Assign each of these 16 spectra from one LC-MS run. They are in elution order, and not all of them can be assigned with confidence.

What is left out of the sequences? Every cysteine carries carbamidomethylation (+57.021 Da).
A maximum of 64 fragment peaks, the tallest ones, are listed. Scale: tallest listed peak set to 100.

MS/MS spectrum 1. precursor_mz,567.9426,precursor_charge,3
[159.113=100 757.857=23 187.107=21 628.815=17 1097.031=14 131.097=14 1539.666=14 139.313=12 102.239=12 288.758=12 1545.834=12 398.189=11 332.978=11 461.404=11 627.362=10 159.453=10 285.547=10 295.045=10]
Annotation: 628.815 -> y11 2+ | 757.857 -> y13 2+ | 187.107 -> b2 | 159.113 -> a2
Possible identities:
1. SVEESANTHLNDKEK selected as M+1 60%

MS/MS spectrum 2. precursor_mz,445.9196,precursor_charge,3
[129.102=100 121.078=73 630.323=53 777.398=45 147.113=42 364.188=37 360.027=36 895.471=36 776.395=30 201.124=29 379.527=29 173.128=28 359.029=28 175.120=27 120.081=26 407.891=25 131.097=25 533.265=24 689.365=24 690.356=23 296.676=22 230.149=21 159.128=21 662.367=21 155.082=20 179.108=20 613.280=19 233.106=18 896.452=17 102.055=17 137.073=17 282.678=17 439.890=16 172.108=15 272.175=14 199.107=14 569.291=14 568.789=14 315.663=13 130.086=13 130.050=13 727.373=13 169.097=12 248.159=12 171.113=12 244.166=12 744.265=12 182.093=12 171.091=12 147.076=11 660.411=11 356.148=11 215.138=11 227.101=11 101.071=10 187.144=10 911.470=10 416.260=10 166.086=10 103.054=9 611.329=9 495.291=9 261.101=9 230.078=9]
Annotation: 175.120 -> y1 | 533.265 -> y5 | 630.323 -> y6 | 315.663 -> y6 2+ | 727.373 -> y7 | 364.188 -> y7 2+ | 895.471 -> y9 | 611.329 -> y12 2+ | 407.891 -> y12 3+ | 102.055 -> immonium E
Possible identities:
1. LPTKPAPPSEAAR selected as M+1 99%
Elemental formula: C59H99N17O18; Bonds covered: 6 of 12; From protein: Hyaluronan/mRNA-binding protein domain-containing protein (LOC112284872, A9SND7); Location: 48-60; Order not shown by the fragments: P2-K4, P5-A6, S9-A12

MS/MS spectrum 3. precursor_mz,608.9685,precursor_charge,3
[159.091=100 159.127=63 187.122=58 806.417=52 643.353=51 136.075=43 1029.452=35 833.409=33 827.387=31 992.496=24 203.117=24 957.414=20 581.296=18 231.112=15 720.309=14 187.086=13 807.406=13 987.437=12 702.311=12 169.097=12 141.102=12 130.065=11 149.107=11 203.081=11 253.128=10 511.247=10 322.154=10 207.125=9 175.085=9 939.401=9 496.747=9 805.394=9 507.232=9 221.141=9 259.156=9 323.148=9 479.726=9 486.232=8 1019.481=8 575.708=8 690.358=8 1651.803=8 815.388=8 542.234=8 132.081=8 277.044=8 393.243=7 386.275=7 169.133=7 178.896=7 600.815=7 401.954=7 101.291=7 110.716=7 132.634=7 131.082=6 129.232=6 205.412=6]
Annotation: 643.353 -> y6 | 806.417 -> y7 | 992.496 -> y8 | 496.747 -> y8 2+ | 805.394 -> y15 2+ | 720.309 -> b8 | 833.409 -> b9 | 1019.481 -> b10 | 702.311 -> b8-H2O | 815.388 -> b9-H2O | 136.075 -> immonium Y | 159.091 -> immonium W
Possible identities:
1. SKSAGSDSIWYGADRPK 90%
Elemental formula: C79H121N23O27; Precursor error: +1.9 ppm; Bonds covered: 5 of 16; Order not shown by the fragments: S1-K2, S3-S8, G12-K17

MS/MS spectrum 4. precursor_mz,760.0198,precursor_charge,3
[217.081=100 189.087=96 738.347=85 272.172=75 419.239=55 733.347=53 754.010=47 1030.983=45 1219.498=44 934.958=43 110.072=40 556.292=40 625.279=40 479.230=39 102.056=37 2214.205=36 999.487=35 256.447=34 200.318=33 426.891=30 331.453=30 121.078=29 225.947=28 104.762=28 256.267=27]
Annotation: 272.172 -> y2 | 419.239 -> y3 | 556.292 -> y4 | 1030.983 -> y17 2+ | 217.081 -> b2 | 189.087 -> a2 | 738.347 -> prec-CH4SO 3+ | 754.010 -> prec-NH3 3+ | 102.056 -> immonium E | 110.072 -> immonium H
Possible identities:
1. SEELERPNLGGNDM[+15.9949]YHFPR selected as M+1 60%

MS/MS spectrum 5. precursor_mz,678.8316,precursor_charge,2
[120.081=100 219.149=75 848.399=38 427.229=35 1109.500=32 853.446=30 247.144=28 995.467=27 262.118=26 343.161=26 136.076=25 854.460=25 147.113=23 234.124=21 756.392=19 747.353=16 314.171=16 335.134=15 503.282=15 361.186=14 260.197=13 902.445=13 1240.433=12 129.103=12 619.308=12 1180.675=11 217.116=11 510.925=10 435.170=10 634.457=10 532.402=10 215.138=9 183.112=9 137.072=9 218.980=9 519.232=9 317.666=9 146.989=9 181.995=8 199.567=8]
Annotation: 147.113 -> y1 | 260.197 -> y2 | 503.282 -> y4 | 747.353 -> y6 | 848.399 -> y7 | 995.467 -> y8 | 1109.500 -> y9 | 247.144 -> b2 | 361.186 -> b3 | 129.103 -> y1-H2O | 219.149 -> a2 | 234.124 -> int. FN-CO | 262.118 -> int. FN | 120.081 -> immonium F
Possible identities:
1. VFNFTEDQDLK selected as M+1 99%
Elemental formula: C61H90N14O21; Bonds covered: 7 of 10; Order not shown by the fragments: V1-F2, E6-D7, Q8-D9

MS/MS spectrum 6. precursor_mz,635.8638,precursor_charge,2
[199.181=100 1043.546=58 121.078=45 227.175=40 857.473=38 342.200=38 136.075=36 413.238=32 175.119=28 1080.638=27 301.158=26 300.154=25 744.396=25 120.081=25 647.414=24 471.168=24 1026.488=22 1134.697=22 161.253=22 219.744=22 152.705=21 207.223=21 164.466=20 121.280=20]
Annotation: 175.119 -> y1 | 744.396 -> y6 | 857.473 -> y7 | 1043.546 -> y9 | 227.175 -> b2 | 342.200 -> b3 | 413.238 -> b4 | 199.181 -> a2 | 300.154 -> int. IDA
Possible identities:
1. IIDALIEQAQR selected as M+1 99%
Elemental formula: C55H96N16O18; Bonds covered: 5 of 10; From protein: ornithine aminotransferase (LOC112291221, A9SVW8); Location: 109-119; Order not shown by the fragments: I6-Q10

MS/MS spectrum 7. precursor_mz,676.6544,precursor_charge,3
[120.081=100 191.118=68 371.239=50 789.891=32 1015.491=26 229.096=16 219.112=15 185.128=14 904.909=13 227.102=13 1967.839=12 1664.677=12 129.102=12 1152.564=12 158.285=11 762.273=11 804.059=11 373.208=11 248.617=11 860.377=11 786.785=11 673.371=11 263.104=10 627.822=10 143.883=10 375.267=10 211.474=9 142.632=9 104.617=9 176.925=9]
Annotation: 371.239 -> y3 | 1015.491 -> y9 | 1152.564 -> y10 | 789.891 -> y14 2+ | 904.909 -> y16 2+ | 219.112 -> b2 | 191.118 -> a2 | 227.102 -> int. PE | 263.104 -> int. FD | 120.081 -> immonium F
Possible identities:
1. AFDDPEVTHVEDSVDPVR selected as M+1 90%
Elemental formula: C87H131N23O33; Bonds covered: 5 of 17; From protein: Obg-like ATPase 1 (LOC112285174, A9TD27); Location: 128-145; Order not shown by the fragments: A1-F2, P5-T8, V10-D15, P16-R18

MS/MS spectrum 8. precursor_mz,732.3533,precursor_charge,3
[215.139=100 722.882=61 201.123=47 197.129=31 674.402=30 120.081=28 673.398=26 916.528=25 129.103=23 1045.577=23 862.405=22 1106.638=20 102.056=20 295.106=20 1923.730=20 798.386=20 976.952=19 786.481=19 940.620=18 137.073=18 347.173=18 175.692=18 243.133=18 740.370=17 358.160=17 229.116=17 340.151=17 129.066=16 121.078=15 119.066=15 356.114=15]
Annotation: 1106.638 -> y9 | 740.370 -> y12 2+ | 862.405 -> y14 2+ | 243.133 -> b2 | 358.160 -> b3 | 129.103 -> y1-H2O | 340.151 -> b3-H2O | 102.056 -> a1 | 215.139 -> a2 | 120.081 -> immonium F
Possible identities:
1. EIDLEDEEDFENIQSLKK selected as M+1 90%
Elemental formula: C94H148N22O38; Bonds covered: 5 of 17; Order not shown by the fragments: E1-I2, E5-D6, E7-D9, F10-K18

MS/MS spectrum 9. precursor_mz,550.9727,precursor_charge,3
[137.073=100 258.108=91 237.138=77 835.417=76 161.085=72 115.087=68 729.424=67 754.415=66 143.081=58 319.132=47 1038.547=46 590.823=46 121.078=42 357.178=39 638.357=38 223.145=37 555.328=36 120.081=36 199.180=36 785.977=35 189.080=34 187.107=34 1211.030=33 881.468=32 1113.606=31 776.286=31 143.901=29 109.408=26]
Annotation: 729.424 -> y7 | 590.823 -> y12 2+ | 754.415 -> y15 2+ | 143.081 -> b2 | 258.108 -> b3 | 357.178 -> b4 | 638.357 -> y13-H2O 2+ | 115.087 -> a2
Possible identities:
1. AADVLAAAHTAAEVALR selected as M+1 90%
Elemental formula: C71H120N22O23; Bonds covered: 5 of 16; Order not shown by the fragments: A6-T10, A11-R17

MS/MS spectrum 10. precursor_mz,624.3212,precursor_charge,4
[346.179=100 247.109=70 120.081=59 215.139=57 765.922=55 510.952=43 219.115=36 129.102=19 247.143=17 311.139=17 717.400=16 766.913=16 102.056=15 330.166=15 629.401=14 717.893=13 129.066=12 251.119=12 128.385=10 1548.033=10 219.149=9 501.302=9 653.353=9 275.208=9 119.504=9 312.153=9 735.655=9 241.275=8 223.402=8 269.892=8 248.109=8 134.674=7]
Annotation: 275.208 -> y2 | 501.302 -> y4 | 629.401 -> y5 | 717.400 -> y12 2+ | 765.922 -> y13 2+ | 510.952 -> y13 3+ | 330.166 -> b3 | 129.102 -> y1-H2O | 312.153 -> b3-H2O | 102.056 -> immonium E | 120.081 -> immonium F
Possible identities:
1. LSEIGAEFDPPQGFFLDKPEKK selected as M+2 85%
Elemental formula: C116H174N26O35; Bonds covered: 6 of 21; From protein: L-ascorbate peroxidase (LOC112285230, A9U1S4); Location: 349-370; Order not shown by the fragments: L1-E3, I4-D9, P11-D17, P19-E20

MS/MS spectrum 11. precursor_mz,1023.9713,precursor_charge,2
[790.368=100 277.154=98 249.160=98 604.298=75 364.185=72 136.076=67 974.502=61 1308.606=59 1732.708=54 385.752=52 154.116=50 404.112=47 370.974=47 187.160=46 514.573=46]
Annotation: 604.298 -> y5 | 790.368 -> y6 | 974.502 -> y8 | 1308.606 -> y11 | 277.154 -> b2 | 364.185 -> b3 | 249.160 -> a2 | 136.076 -> immonium Y
Possible identities:
1. IYSMNEGNYALWDDNLK selected as M+1 90%
Elemental formula: C91H132N22O30S; Bonds covered: 6 of 16; From protein: fructose-bisphosphatase (LOC112272655, A9RP60); Location: 297-313; Order not shown by the fragments: I1-Y2, M4-E6, G7-Y9, A10-L11, D13-K17

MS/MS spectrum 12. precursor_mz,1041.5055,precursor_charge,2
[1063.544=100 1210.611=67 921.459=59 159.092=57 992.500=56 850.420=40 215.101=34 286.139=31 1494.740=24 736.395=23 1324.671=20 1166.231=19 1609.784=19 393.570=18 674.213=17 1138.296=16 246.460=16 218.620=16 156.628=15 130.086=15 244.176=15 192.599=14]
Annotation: 736.395 -> y8 | 850.420 -> y9 | 921.459 -> y10 | 992.500 -> y11 | 1063.544 -> y12 | 1210.611 -> y13 | 1494.740 -> y16 | 1609.784 -> y17 | 215.101 -> b2 | 286.139 -> b3 | 130.086 -> y1-NH3 | 159.092 -> immonium W
Possible identities:
1. VDAWDGNLFAAANSSSSGAIK selected as M+1 99%
Elemental formula: C90H137N25O32; Bonds covered: 10 of 20; Order not shown by the fragments: V1-D2, G6-L8, S14-K21

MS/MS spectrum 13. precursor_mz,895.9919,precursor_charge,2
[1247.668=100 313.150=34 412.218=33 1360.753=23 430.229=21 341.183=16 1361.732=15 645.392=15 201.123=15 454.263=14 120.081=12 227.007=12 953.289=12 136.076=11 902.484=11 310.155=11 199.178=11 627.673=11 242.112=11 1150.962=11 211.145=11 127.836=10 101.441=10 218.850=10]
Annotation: 645.392 -> y7 | 1247.668 -> y12 | 1360.753 -> y13 | 430.229 -> b5 | 313.150 -> b4-H2O | 412.218 -> b5-H2O | 201.123 -> int. TV | 211.145 -> int. LP | 136.076 -> immonium Y
Possible identities:
1. ASATVLPLNYDGLASAVK selected as M+1 60%

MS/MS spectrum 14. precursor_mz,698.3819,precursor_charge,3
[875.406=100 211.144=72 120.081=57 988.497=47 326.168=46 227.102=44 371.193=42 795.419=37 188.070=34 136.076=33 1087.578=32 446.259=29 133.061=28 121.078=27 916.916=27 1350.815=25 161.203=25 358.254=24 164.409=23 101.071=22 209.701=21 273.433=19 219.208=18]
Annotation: 446.259 -> y4 | 875.406 -> y9 | 988.497 -> y10 | 1087.578 -> y11 | 371.193 -> b3 | 795.419 -> b7 | 326.168 -> int. VPE | 101.071 -> immonium Q
Possible identities:
1. IEQVPEVPLVLGDGAEGIEK selected as M+1 90%
Elemental formula: C93H154N22O32; Bonds covered: 6 of 19; From protein: Large ribosomal subunit protein uL4 C-terminal domain-containing protein (LOC112276489, A0A2K1IFD8); Location: 202-221; Order not shown by the fragments: I1-Q3, V4-V7, P8-L9, G12-E16, G17-K20

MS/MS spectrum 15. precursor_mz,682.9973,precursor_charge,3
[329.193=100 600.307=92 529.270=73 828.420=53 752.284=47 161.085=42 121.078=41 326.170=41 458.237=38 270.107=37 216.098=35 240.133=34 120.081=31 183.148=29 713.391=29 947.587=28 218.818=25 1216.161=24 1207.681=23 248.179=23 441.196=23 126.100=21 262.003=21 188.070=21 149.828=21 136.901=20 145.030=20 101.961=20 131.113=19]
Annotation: 329.193 -> y3 | 458.237 -> y4 | 529.270 -> y5 | 600.307 -> y6 | 713.391 -> y7 | 828.420 -> y8 | 240.133 -> b3-H2O | 270.107 -> int. PGD | 326.170 -> int. DPL | 441.196 -> int. DPLD | 120.081 -> immonium F
Possible identities:
1. GSLPGDYGFDPLDLAAEPGR 90%
Elemental formula: C91H135N23O31; Precursor error: +0.3 ppm; Bonds covered: 6 of 19; Order not shown by the fragments: G1-L12, P18-R20

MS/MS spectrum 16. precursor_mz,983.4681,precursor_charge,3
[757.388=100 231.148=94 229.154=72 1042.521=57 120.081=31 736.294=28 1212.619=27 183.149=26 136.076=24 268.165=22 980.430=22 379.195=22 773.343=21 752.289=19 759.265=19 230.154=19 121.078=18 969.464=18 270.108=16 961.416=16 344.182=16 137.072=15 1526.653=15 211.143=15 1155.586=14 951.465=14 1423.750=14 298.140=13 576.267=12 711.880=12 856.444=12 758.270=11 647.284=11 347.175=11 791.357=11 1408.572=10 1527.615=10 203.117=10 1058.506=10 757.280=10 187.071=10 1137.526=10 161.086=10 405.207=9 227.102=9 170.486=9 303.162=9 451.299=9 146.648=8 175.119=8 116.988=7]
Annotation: 175.119 -> y1 | 757.388 -> y6 | 379.195 -> y6 2+ | 856.444 -> y7 | 1042.521 -> y9 | 1155.586 -> y10 | 1212.619 -> y11 | 711.880 -> y13 2+ | 576.267 -> b5 | 791.357 -> b8 | 1526.653 -> b15 | 773.343 -> b8-H2O | 268.165 -> int. PLG | 270.108 -> int. PGD | 120.081 -> immonium F | 136.076 -> immonium Y
Possible identities:
1. PSYLDGSAPGDFGFDPLGLGEVPENLER 90%
Elemental formula: C132H194N32O45; Precursor error: -1.7 ppm; Bonds covered: 9 of 27; Order not shown by the fragments: P1-D5, G6-A8, P9-D15, P16-L17, G20-E21, P23-E27

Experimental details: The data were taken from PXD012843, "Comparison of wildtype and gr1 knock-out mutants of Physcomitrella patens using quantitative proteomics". Species sampled: Physcomitrium patens. The sample: material: protonema; treatment: low light; mixed genotypes: wild type background (plastid roGFP2 sensor line) and gr1 knockout. The protein sample was treated with trypsin for digestion. Mass spectrometer: Q Exactive. Fragmentation method: HCD.